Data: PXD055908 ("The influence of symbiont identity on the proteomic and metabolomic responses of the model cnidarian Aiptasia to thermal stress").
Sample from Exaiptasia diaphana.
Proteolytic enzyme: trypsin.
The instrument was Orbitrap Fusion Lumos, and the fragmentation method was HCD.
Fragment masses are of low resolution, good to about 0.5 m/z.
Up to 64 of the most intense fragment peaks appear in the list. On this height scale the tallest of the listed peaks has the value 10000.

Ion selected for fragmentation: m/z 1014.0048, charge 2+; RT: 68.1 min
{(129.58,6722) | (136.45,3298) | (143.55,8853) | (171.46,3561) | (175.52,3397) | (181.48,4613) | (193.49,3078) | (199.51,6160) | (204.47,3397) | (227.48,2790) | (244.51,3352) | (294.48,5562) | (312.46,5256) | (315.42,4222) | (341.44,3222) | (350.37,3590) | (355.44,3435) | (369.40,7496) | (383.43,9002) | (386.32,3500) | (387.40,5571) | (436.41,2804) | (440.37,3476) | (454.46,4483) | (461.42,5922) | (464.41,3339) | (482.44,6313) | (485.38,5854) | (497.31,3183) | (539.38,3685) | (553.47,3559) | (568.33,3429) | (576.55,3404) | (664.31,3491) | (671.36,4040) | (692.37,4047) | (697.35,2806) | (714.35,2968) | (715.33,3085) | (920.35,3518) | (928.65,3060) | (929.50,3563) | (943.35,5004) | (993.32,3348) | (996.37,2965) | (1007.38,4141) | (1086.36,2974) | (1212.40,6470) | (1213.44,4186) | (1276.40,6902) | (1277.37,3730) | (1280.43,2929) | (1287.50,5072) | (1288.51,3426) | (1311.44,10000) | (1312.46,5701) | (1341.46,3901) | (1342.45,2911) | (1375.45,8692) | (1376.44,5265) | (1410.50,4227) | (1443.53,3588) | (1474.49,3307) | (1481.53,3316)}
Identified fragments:
315.42 b2
386.32 b3
485.38 b4
664.31 y5
1287.50 y11
1288.51 y11 M+1
Peptide: (cam)-C(cam)PAVVGVGPVEQLPDYNR, probability 0.40 / another sequence or form, probability 0.60